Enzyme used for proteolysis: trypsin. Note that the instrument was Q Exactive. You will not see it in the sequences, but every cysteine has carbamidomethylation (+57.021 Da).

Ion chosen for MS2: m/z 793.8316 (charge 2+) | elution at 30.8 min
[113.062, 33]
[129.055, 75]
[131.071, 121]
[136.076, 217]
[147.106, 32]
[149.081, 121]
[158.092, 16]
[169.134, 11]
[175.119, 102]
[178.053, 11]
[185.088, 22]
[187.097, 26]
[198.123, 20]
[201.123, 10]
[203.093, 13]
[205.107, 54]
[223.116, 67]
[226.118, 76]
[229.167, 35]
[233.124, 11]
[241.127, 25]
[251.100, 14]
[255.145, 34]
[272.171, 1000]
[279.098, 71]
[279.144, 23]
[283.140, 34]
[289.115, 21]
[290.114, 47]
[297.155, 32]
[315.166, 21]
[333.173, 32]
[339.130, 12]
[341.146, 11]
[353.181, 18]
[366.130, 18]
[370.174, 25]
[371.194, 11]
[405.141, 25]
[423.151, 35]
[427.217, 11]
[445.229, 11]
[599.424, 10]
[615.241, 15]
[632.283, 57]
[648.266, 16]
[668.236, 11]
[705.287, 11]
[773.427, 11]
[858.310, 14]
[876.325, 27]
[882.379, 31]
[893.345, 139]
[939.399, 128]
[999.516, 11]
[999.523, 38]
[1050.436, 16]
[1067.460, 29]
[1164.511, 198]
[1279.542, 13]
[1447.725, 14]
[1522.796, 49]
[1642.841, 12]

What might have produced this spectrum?
  GSYDPQGSYGGMDPR [0.99]

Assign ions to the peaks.
136.076 immonium Y, 158.092 y1-NH3, 175.119 y1, 198.123 int(PQ-CO), 226.118 int(PQ), 255.145 y2-NH3, 272.171 y2, 279.098 int(YD), 283.140 int(PQG), 290.114 b3-H2O, 341.146 int(DPQ), 366.130 int(SYD), 370.174 y3-NH3, 405.141 b4-H2O, 423.151 b4, 632.283 y6, 648.266 b6, 705.287 b7, 882.379 y8, 939.399 y9, 1050.436 y10-NH3, 1067.460 y10, 1164.511 y11, 1279.542 y12

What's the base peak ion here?
m/z 272.171 is assigned as y2, that is, the last 2 residues (PR), charge 1+.

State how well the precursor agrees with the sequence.
With a calculated m/z of 793.8306, the error comes to +1.2 ppm.